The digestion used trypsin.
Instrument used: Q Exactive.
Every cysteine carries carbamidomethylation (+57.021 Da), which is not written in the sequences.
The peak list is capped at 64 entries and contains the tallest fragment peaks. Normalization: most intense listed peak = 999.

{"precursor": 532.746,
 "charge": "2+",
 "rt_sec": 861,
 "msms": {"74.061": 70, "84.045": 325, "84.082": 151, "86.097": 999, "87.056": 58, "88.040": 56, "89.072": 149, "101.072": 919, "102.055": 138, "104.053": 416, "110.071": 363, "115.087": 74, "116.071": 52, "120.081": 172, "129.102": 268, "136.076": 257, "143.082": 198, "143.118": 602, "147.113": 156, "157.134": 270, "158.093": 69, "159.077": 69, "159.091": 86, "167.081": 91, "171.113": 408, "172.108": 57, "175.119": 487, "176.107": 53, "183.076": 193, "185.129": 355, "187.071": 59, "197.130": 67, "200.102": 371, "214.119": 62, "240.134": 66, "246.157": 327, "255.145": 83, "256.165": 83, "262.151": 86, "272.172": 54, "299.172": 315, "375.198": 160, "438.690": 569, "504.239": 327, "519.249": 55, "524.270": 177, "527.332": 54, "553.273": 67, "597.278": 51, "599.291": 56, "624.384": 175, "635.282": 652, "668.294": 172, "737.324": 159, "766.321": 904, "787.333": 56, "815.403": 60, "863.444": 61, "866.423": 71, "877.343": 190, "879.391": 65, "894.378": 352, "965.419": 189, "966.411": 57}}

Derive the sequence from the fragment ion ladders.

With m/z 532.746 and charge 2+, the precursor has a neutral mass of 1063.477 Da.

y ions in order from the C-terminus, measured from water plus a proton (19.018):
y1 175.119: +156.101 = R
y2 246.157: +71.038 = A
y3 375.198: +129.041 = E
y4 504.239: +129.041 = E
y5 635.282: +131.043 = M
y6 766.321: +131.039 = M
y7 894.378: +128.057 = Q
y8 965.419: +71.041 = A
Gap between the last y ion and the whole peptide (MH+): 99.07 = V

In the b series, reading runs from the N-terminus and begins at a proton (1.007):
b2 171.113: +170.106 = a gap consistent with A + V, or G + L/I
b3 299.172: +128.059 = Q

Peptide matched to the spectrum: VAQMMEEAR, computed mass 1063.479 Da.

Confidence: secure, 99%
Ions assigned: 175.12 [y1], 246.16 [y2], 375.20 [y3], 504.24 [y4], 635.28 [y5], 766.32 [y6], 894.38 [y7], 965.42 [y8], 171.11 [b2], 299.17 [b3], 158.09 [y1-NH3], 438.69 [y7-H2O++], 143.12 [a2], 172.11 [internal AQ-CO], 200.10 [internal AQ], 84.05 [imm(E-H2O)], 101.07 [imm(Q)], 102.06 [imm(E)], 104.05 [imm(M)]